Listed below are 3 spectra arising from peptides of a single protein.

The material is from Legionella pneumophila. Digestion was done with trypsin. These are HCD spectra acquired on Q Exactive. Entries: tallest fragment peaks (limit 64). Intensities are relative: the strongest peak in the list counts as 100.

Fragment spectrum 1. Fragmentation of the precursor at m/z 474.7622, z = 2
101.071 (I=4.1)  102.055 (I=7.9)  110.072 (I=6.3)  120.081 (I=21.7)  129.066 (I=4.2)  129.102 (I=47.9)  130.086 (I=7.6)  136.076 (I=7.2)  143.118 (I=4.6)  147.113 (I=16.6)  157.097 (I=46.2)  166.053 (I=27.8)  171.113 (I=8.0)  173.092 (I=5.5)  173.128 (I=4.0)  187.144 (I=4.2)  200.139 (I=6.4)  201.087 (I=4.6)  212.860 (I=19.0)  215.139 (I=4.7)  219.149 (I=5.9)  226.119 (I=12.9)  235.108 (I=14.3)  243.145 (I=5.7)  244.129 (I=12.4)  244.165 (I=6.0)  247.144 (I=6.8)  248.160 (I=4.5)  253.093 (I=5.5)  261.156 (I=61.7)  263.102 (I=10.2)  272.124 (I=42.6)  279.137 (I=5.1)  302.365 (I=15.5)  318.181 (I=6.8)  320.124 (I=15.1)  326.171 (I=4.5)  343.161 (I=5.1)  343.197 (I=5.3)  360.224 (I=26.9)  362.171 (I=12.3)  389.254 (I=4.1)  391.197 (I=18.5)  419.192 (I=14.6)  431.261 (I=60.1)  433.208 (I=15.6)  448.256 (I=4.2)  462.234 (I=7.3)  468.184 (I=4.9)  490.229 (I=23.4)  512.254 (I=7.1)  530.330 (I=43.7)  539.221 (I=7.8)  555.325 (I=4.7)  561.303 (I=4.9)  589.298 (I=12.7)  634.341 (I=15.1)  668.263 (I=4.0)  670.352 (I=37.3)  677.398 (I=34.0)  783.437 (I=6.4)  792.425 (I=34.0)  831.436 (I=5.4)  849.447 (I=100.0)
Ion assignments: 147.113 [y1+], 261.156 [y2+], 360.224 [y3+], 431.261 [y4+], 530.330 [y5+], 677.398 [y6+], 792.425 [y7+], 849.447 [y8+], 157.097 [b2+], 272.124 [b3+], 419.192 [b4+], 589.298 [b6+], 130.086 [y1-NH3+], 243.145 [y2-H2O+], 343.197 [y3-NH3+], 831.436 [y8-H2O+], 670.352 [b7-H2O+], 129.102 [a2+], 244.129 [a3+], 391.197 [a4+], 561.303 [a6+], 143.118 [VA-CO internal], 171.113 [VA internal], 219.149 [FV-CO internal], 235.108 [DF-CO internal], 247.144 [FV internal], 263.102 [DF internal], 318.181 [FVA internal], 320.124 [GDF internal], 362.171 [DFV internal], 433.208 [DFVA internal], 120.081 [F immonium]
Suggested sequence: VGDFVAVNK
Probability correct: 99%
Other candidates: none

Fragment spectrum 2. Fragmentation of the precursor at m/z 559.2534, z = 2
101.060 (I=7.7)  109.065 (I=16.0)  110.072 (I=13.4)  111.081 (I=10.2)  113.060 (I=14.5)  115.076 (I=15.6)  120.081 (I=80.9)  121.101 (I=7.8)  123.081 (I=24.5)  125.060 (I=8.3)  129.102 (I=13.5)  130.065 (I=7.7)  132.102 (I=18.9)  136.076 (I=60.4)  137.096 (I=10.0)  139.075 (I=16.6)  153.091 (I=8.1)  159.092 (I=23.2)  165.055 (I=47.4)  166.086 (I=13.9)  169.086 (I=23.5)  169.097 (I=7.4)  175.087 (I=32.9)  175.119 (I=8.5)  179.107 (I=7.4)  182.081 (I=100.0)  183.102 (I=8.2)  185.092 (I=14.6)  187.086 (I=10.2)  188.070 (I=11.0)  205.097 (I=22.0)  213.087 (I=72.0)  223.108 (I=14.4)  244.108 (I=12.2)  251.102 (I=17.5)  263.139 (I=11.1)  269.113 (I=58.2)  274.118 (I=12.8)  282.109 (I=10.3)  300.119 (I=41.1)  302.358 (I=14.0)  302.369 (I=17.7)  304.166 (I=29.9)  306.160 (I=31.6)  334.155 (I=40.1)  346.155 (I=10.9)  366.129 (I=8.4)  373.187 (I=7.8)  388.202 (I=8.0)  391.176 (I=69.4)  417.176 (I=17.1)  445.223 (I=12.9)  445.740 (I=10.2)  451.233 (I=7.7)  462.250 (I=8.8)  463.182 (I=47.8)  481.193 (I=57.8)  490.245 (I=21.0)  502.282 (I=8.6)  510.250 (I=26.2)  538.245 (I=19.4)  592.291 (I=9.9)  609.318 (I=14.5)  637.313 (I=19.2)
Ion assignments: 182.081 [y1+], 269.113 [y2+], 481.193 [y4+], 334.155 [b2+], 391.176 [b3+], 538.245 [b4+], 637.313 [b5+], 251.102 [y2-H2O+], 366.129 [y3-H2O+], 463.182 [y4-H2O+], 306.160 [a2+], 510.250 [a4+], 609.318 [a5+], 185.092 [PD-CO internal], 205.097 [GF internal], 213.087 [PD internal], 244.108 [WG internal], 282.109 [PDS-H2O internal], 300.119 [PDS internal], 304.166 [GFV internal], 490.245 [WGFV internal], 120.081 [F immonium], 136.076 [Y immonium], 159.092 [W immonium]
Suggested sequence: FWGFVPDSY
Probability correct: 99%
Other candidates: none

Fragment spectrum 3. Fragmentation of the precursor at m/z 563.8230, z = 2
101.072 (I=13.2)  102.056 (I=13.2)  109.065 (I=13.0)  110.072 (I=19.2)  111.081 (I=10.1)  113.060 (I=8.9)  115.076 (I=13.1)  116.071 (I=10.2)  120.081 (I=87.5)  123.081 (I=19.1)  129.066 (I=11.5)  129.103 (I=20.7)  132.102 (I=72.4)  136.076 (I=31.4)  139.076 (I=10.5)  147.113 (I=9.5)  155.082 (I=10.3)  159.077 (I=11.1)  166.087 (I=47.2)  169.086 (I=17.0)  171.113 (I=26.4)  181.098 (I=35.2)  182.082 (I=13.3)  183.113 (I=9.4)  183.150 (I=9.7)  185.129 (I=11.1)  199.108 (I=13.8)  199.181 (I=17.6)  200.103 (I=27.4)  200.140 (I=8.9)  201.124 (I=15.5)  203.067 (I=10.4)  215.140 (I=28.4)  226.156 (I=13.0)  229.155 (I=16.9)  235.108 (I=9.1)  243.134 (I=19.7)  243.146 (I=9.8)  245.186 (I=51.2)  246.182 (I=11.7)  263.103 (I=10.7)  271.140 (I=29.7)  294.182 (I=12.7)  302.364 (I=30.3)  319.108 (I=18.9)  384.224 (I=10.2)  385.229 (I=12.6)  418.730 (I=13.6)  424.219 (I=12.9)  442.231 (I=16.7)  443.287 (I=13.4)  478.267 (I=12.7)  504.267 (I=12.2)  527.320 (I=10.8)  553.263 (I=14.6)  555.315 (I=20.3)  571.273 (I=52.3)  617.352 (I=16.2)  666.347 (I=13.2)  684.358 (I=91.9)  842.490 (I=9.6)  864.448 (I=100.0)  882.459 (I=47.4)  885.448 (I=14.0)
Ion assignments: 132.102 [y1+], 245.186 [y2+], 443.287 [y4+], 442.231 [b5+], 555.315 [b6+], 684.358 [b7+], 882.459 [b9+], 424.219 [b5-H2O+], 666.347 [b7-H2O+], 864.448 [b9-H2O+], 183.150 [a2+], 527.320 [a6+], 571.273 [PSGSLE internal], 102.056 [E immonium]
Suggested sequence: IPSGSLEPTLL
Probability correct: 95%
Other candidates: none

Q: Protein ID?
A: Signal peptidase I (lepB-1, Q5ZUD3).

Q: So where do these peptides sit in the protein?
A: IPSGSLEPTLL (74-84), VGDFVAVNK (85-93), FWGFVPDSY (223-231).

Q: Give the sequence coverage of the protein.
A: Coverage = 29/260 residues = 11%.